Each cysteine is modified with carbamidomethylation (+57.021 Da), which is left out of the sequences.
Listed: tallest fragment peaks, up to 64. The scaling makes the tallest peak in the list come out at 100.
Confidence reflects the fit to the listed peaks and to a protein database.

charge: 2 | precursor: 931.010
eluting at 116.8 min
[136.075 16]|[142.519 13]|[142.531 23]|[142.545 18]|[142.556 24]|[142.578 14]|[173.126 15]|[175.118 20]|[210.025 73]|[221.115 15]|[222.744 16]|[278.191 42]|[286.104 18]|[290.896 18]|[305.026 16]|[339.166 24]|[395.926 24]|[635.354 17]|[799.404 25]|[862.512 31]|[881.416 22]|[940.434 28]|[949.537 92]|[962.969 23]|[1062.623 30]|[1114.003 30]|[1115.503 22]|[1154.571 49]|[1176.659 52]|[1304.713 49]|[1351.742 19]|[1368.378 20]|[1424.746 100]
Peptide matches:
#1 TVNELQNLSSAEVVVPR(+6) (90%)
PTMs: a heavy SILAC label on R17
Calculated monoisotopic mass: 1860.0048 Da
Share of listed intensity explained: 34%
Bond coverage: 6 of 16
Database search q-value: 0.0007
Species: Homo sapiens
Order not fixed by the main ion series: T1-L5, S10-V15, P16-R17
Assigned peaks:
[136.075 16] "unknown"|[142.519 13] "unknown"|[142.531 23] "unknown"|[142.545 18] "unknown"|[142.556 24] "unknown"|[142.578 14] "unknown"|[173.126 15] "a2"|[175.118 20] "unknown"|[210.025 73] "unknown"|[221.115 15] "unknown"|[222.744 16] "unknown"|[278.191 42] "y2"|[286.104 18] "unknown"|[290.896 18] "unknown"|[305.026 16] "unknown"|[339.166 24] "unknown"|[395.926 24] "unknown"|[635.354 17] "unknown"|[799.404 25] "b7"|[862.512 31] "y8"|[881.416 22] "unknown"|[940.434 28] "unknown"|[949.537 92] "y9"|[962.969 23] "unknown"|[1062.623 30] "y10"|[1114.003 30] "unknown"|[1115.503 22] "unknown"|[1154.571 49] "unknown"|[1176.659 52] "y11"|[1304.713 49] "y12"|[1351.742 19] "unknown"|[1368.378 20] "unknown"|[1424.746 100] "unknown"

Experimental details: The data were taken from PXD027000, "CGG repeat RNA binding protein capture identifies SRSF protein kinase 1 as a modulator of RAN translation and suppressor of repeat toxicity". Species of origin: Homo sapiens. Sample details: strain: HEK293T; material: cells; extract: FLAG pull-down of PP7-tagged RNA. Digestion enzyme: trypsin. The measurements used Orbitrap Fusion as the mass spectrometer and HCD for fragmentation.